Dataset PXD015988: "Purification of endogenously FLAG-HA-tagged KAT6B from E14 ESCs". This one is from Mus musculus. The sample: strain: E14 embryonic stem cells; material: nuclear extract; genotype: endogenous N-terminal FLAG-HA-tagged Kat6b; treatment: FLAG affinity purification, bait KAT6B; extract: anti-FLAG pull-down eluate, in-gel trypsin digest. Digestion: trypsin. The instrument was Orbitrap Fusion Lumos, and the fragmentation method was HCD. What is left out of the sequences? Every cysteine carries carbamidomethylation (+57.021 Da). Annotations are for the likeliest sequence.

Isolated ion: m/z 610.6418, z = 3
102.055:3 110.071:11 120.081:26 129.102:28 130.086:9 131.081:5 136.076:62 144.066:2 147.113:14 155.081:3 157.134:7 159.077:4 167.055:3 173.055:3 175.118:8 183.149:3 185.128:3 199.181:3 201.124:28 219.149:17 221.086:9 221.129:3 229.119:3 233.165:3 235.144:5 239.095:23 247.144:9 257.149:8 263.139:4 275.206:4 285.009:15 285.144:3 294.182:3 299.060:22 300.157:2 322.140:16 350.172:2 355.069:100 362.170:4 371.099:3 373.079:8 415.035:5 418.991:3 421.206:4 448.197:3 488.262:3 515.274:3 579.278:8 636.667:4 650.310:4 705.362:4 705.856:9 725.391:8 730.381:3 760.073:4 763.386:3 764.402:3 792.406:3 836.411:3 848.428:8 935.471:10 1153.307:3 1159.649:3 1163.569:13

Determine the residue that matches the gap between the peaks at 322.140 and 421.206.
Gap 99.066: valine (V), residue mass 99.068.

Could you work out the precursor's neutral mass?
Using (m/z − 1.00728) × 3, the mass is 1828.904 Da.

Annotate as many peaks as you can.
147.113 -> y1 +K, 275.206 -> y2 +K, 848.428 -> y7, 935.471 -> y8 +S, 1163.569 -> y10 +DL, 705.362 -> y12^2+ +FV, 836.411 -> y14^2+ +YV, 159.077 -> b2 +TG, 322.140 -> b3 +Y, 421.206 -> b4 +V, 129.102 -> y1-H2O, 130.086 -> y1-NH3, 131.081 -> a2, 362.170 -> internal FVD, 102.055 -> imm(E), 120.081 -> imm(F), 136.076 -> imm(Y)

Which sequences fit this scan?
* TGYVFVDLSSEEEVKK: 0.99

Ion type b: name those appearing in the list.
b2, b3 and b4.

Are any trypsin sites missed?
1 found, after K15.

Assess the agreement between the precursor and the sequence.
Computed m/z 610.6438, giving -3.2 ppm error.

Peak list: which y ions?
y1, y2, y7, y8, y10, y12 and y14.